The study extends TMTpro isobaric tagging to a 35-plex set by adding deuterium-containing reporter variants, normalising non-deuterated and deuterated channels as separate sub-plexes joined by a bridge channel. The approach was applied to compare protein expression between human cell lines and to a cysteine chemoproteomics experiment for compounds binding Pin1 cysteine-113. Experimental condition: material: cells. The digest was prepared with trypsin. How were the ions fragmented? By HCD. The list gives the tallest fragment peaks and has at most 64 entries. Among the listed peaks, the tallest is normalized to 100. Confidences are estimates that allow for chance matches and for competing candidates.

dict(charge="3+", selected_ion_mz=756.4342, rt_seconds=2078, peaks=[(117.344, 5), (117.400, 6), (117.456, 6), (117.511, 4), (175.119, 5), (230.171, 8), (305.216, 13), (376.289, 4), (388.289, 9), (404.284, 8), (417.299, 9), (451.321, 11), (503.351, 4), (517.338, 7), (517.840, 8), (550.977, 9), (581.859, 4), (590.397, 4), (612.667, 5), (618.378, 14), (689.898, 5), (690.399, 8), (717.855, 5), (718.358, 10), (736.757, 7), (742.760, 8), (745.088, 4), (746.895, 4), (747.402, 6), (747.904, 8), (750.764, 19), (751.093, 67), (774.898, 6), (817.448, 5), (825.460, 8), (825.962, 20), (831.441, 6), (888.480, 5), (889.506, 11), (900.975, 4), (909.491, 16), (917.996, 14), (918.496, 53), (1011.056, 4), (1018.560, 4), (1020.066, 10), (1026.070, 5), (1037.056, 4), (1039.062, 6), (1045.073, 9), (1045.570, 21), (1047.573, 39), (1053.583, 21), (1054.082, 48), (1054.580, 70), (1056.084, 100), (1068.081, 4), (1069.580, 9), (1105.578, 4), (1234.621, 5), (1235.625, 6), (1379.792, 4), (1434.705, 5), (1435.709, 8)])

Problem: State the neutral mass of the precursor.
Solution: The calculation (m/z − 1.00728) × 3 returns 2266.281 Da.

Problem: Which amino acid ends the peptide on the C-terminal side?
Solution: K, that is, lysine.

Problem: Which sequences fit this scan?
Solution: [TMTpro]-VVDRDSEEAEIIRK[TMTpro] (high, 99%)

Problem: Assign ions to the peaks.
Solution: intact tag = 305.216 | a1 = 376.289 | b1 = 404.284 | y4++ = 417.299 | y1 = 451.321 | b2 = 503.351 | y6++ = 517.338 | y6++ isotope = 517.840 | y7++ = 581.859 | y2-NH3 = 590.397 | b3 = 618.378 | y9++ = 689.898 | y9++ isotope = 690.399 | b10++ = 717.855 | y10++ = 747.402 | y10++ isotope = 747.904 | prec-NH3+++ = 750.764 | y11++ = 825.460 | b5 = 889.506 | b7 = 1105.578 | b8 = 1234.621 | b8 isotope = 1235.625 | b10 = 1434.705 | b10 isotope = 1435.709

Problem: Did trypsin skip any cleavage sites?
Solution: 2, after R4 and R13.

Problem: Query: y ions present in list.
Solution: y1, y4, y6, y7, y9, y10 and y11.